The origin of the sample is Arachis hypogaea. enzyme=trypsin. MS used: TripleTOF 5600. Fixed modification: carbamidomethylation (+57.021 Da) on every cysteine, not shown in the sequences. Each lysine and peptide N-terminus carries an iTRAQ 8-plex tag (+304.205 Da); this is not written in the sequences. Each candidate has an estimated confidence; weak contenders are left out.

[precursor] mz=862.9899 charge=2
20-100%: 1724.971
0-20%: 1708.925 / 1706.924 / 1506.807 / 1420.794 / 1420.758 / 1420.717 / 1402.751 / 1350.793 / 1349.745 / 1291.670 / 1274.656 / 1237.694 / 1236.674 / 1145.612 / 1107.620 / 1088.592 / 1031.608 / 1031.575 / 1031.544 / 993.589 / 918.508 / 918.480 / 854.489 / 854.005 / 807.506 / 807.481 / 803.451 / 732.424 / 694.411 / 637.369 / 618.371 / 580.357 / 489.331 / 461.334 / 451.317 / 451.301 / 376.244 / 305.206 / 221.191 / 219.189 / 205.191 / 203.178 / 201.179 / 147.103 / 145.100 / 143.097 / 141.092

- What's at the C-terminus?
  K, that is, lysine.

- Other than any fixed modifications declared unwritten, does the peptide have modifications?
  Nope.

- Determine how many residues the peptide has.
  Its length is 11 residues.

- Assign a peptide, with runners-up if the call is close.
  ALENADLGGEK (prob. 0.99)

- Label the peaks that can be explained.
  b(1) (376.244); y(1) (451.317); a(2) (461.334); b(2) (489.331); y(2) (580.357); b(3) (618.371); y(4) (694.411); b(4) (732.424); b(5) (803.451); y(5) (807.481); parent-NH3++ (854.489); b(6) (918.480); b(7) (1031.575); b(8) (1088.592); b(9) (1145.612); b(10) (1274.656); y(10) (1349.745); parent (1724.971)

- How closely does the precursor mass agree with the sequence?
  The calculated value is m/z 862.9856, and the resulting error is +5.0 ppm.

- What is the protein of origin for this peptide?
  3-oxoacyl-[acyl-carrier-protein] synthase I, chloroplastic (Ahy_A03g010415, A0A445DMI3), residues 139 to 149 (other genes whose proteins hold it: 3).

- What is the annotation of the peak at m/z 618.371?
  m/z 618.371 is labelled b(3), which refers to the first 3 residues (ALE), charge 1+.